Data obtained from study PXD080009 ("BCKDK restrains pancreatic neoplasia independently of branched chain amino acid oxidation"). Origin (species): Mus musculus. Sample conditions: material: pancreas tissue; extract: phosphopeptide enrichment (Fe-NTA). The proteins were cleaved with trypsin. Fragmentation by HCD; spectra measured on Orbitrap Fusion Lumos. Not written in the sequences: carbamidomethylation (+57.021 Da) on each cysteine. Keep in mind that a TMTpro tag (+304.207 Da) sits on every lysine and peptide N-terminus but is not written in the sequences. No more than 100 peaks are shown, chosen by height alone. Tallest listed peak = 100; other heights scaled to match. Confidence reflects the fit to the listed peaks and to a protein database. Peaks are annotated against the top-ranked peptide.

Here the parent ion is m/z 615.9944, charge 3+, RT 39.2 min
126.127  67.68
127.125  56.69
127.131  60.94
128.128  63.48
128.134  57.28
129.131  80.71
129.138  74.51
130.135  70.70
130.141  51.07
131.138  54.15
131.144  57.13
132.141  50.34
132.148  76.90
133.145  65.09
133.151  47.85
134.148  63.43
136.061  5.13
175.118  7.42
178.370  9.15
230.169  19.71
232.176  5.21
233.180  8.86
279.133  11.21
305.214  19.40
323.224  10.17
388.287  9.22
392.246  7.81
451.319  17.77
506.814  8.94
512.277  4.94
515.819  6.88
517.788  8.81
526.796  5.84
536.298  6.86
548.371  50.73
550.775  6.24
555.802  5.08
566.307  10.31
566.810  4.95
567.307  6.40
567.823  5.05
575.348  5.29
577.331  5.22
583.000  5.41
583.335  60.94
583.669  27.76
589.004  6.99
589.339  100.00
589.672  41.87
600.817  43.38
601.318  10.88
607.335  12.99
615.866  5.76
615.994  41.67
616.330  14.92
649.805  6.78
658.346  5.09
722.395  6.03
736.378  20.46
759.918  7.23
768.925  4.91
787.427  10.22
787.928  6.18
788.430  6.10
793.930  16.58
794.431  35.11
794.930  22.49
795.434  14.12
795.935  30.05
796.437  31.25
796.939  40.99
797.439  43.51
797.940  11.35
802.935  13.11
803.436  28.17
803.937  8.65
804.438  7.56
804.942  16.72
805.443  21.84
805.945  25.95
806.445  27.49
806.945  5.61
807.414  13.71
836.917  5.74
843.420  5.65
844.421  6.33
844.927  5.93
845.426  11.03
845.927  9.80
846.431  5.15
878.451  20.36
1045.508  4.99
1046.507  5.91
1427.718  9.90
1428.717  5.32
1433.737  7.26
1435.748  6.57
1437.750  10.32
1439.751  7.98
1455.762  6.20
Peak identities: y1 451.32, y2 548.37, y7++ 555.80, b1 392.25, b3 536.30, b4 607.34, b5 736.38, b6 807.41, b7 878.45, b9++ 566.31, b10++ 649.81, y7-H3PO4++ 506.81, b10-H3PO4++ 600.82, precursor-H3PO4+++ 583.34, precursor+++ 615.99, whole tag 305.21, reporter 126.13, reporter 127.13, reporter 127.13, reporter 128.13, reporter 128.13, reporter 129.13, reporter 129.14, reporter 130.14, reporter 130.14, reporter 131.14, reporter 131.14, reporter 132.14, reporter 132.15, reporter 133.15, reporter 133.15, reporter 134.15, b9++ 13C 566.81, b9++ 13C2 567.31, precursor-H3PO4+++ 13C 583.67, b10-H3PO4++ 13C 601.32, precursor+++ 13C 616.33
Peptide call: SGSAEAAPRS[Phospho]PK [99%]
PTMs: phosphorylation on S10
Formula: C63[13C]14H131N18[15N]4O27P
Calculated mass: 1844.9643 Da
Bonds covered: 9 of 11
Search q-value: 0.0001
Protein: Rab effector MyRIP (Myrip, Q8K3I4)
Protein positions: 308-319
Measured neutral mass: 1844.961 Da